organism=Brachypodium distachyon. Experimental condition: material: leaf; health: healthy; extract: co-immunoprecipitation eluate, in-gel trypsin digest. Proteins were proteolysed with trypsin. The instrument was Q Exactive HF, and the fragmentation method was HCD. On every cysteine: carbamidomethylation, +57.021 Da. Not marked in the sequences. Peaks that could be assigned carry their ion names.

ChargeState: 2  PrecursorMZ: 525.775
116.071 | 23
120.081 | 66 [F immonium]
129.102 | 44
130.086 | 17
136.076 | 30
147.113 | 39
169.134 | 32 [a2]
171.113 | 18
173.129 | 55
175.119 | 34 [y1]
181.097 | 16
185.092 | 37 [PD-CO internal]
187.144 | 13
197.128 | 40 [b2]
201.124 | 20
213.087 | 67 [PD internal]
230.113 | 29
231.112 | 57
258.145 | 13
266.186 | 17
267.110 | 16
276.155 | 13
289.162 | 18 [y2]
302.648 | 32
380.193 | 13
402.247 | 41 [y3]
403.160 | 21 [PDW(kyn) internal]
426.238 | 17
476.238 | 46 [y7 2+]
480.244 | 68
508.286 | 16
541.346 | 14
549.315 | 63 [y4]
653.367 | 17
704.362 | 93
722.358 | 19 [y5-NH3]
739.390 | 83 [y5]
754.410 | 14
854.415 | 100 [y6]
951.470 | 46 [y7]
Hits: {"VPDW(kyn)FLNR": "highly likely, 90%"}
Modified residues: oxidation to kynurenine on W4; Share of listed intensity explained: 50%; Backbone bonds with an ion: 7 of 7; Observed mass: 1049.535 Da